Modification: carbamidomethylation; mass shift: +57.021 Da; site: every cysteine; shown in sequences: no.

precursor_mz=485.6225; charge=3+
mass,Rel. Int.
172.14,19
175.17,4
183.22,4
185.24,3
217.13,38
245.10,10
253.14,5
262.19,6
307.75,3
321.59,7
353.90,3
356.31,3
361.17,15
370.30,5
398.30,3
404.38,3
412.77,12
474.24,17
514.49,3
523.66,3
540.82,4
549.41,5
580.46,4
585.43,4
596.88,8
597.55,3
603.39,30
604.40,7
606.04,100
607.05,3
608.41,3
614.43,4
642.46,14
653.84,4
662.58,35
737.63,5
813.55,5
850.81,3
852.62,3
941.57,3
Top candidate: MILRQPLEIVSR (prob. 0.99)
Formula: C64H115N19O17S; Intensity explained: 77%; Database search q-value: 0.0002; Protein match: Small ribosomal subunit protein uS9 (rpsI, A9W606); Location: 77-88; Protein's organism: Methylorubrum extorquens; Observed mass: 1453.846 Da; Residues whose order the peaks leave open: none
What each peak is:
* 175.17 = y1
* 217.13 = a2
* 245.10 = b2
* 262.19 = y2
* 361.17 = y3
* 370.30 = b6(2+)
* 474.24 = y4
* 514.49 = b4
* 549.41 = y9(2+)
* 585.43 = y5-H2O
* 596.88 = y10-H2O(2+)
* 603.39 = y5
* 604.40 = y5 13C
* 606.04 = y10(2+)
* 614.43 = a5
* 642.46 = b5
* 662.58 = y11(2+)
* 813.55 = y7
* 852.62 = b7
* 941.57 = y8

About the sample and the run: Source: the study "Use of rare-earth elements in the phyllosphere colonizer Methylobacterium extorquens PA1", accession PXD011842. The sample was sourced from Methylorubrum extorquens PA1. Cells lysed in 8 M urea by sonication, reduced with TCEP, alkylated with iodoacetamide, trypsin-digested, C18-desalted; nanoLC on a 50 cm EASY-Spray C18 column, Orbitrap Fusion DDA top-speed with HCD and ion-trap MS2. The sample: strain: PA1; material: bacterial cells. Peptides were generated by digestion with trypsin. Mass spectrometer Orbitrap Fusion, fragmentation HCD. Fragment tolerance: 0.5 m/z.